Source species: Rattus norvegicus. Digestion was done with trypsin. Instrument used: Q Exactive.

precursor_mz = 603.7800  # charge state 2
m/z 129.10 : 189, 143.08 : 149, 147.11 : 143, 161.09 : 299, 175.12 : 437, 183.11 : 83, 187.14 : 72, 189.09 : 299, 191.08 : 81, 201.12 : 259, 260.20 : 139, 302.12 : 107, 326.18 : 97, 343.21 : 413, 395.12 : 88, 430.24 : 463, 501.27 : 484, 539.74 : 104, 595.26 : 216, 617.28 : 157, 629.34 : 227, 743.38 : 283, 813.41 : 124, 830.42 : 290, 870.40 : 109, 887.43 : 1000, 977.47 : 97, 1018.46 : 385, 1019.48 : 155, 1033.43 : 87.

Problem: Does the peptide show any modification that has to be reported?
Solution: No, none to report.

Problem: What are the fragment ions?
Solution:
y9+	887.43
y5+	501.27
y4+	430.24
y1+	175.12
y3+	343.21
y10+	1018.46
a2+	161.09
b2+	189.09
y8+	830.42
y7+	743.38
y6+	629.34
precursor-NH3++	595.26
y9-NH3+	870.40
b3-H2O+	302.12
y3-NH3+	326.18

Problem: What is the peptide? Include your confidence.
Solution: TSMGSNQASPAR (confident, 99%)

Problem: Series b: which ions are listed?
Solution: b2.

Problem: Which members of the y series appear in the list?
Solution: y1, y3, y4, y5, y6, y7, y8, y9 and y10.

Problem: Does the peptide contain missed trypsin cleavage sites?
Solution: Count: 0.

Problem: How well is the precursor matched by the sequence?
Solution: With a calculated m/z of 603.7802, the error comes to -0.4 ppm.